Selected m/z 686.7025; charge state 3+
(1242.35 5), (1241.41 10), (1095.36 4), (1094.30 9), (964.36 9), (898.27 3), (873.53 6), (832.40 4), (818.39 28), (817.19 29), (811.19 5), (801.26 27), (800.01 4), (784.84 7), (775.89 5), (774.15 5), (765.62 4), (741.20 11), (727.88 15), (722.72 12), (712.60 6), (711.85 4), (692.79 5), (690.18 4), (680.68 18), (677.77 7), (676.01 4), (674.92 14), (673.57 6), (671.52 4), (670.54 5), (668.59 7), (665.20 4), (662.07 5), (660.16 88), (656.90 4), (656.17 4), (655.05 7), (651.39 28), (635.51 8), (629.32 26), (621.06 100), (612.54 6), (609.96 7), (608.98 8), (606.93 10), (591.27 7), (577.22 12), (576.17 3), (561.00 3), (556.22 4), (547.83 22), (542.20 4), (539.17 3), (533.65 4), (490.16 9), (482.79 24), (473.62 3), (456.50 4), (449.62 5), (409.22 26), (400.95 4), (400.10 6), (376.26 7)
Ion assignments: y5++ = 409.22 | y6++ = 482.79 | y2+ = 490.16 | b8++ = 547.83 | y3+ = 591.27 | b9++ = 621.06 | y9++ = 629.32 | parent-H2O+++ = 680.68 | b12++ = 784.84 | b5+ = 801.26 | y5+ = 817.19 | b6+ = 898.27 | y6+ = 964.36 | b8+ = 1094.30 | b8+ 13C = 1095.36 | b9+ = 1241.41 | b9+ 13C = 1242.35
Candidate sequences:
1. [TMT6plex]-DINDNPPVFPETNK[TMT6plex], secure
Formula: C86[13C]8H146N20[15N]2O29; Error: +1.0 ppm; Explained intensity: 45%; Bond coverage: 6 of 13

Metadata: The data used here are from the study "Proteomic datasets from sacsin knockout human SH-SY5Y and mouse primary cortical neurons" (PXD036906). The sample comes from Mus musculus. Proteolytic enzyme: trypsin. The fragments were produced by CID. Fragment tolerance: 0.5 m/z.